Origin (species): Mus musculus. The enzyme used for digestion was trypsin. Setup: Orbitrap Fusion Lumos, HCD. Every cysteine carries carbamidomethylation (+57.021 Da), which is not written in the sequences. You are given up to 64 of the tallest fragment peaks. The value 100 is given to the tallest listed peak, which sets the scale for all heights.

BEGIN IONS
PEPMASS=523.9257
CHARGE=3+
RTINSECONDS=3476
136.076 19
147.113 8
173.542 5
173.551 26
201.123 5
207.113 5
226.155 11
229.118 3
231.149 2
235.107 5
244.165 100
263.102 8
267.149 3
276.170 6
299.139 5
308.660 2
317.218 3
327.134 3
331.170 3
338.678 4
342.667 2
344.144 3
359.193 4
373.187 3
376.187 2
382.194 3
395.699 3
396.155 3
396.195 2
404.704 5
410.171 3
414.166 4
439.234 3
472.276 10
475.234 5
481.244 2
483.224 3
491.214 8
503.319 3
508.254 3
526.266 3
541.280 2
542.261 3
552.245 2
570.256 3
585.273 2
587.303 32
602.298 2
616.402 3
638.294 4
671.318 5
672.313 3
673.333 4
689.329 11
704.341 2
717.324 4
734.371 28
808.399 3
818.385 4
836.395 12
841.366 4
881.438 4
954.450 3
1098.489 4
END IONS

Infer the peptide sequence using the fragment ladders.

Precursor m/z 523.9257 at 3+ works out to 1568.755 Da neutral mass.

Take water plus a proton (19.018) as the start and read the y series from the C-terminus:
y1 147.113: +128.095 = K
y2 244.165: +97.052 = P
y3 359.193: +115.028 = D
y4 472.276: +113.083 = L/I
y5 587.303: +115.027 = D
y6 734.371: +147.068 = F
y7 881.438: +147.067 = F
Final y -> MH+: 688.32 = a gap that this step does not resolve

b series | from N-terminus | start H+ (1.007):
b2 276.170: +275.163 = a gap (could be F + K, in either order)
b3 439.234: +163.064 = Y
b4 602.298: +163.064 = Y
b5 689.329: +87.031 = S
b6 836.395: +147.066 = F
b8 1098.489: +262.094 = a gap (could be D + F, or M + M, in either order)

Partial sequence: <gap 275.163>YYSFFDLDPK. L is written for L/I.

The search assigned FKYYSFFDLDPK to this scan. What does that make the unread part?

Gap 275.163 -> FK (275.163)
Its calculated mass is 1568.755 Da, and the precursor gives 1568.755.

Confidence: almost certain, 99%
Annotated peaks: 136.076 (Y immonium), 147.113 (y1), 201.123 (int(DL-CO)), 207.113 (int(SF-CO)), 226.155 (y2-H2O), 229.118 (int(DL)), 235.107 (int(SF)), 244.165 (y2), 263.102 (int(FD)), 276.170 (b2), 299.139 (int(YY-CO)), 327.134 (int(YY)), 344.144 (int(DLD)), 359.193 (y3), 376.187 (int(FDL)), 396.155 (int(YYS-H2O)), 410.171 (int(FFD)), 414.166 (int(YYS)), 439.234 (b3), 472.276 (y4), 491.214 (int(FDLD)), 542.261 (int(KYYS)), 585.273 (b4-NH3), 587.303 (y5), 602.298 (b4), 671.318 (b5-H2O), 689.329 (b5), 734.371 (y6), 808.399 (a6), 818.385 (b6-H2O), 836.395 (b6), 881.438 (y7), 1098.489 (b8)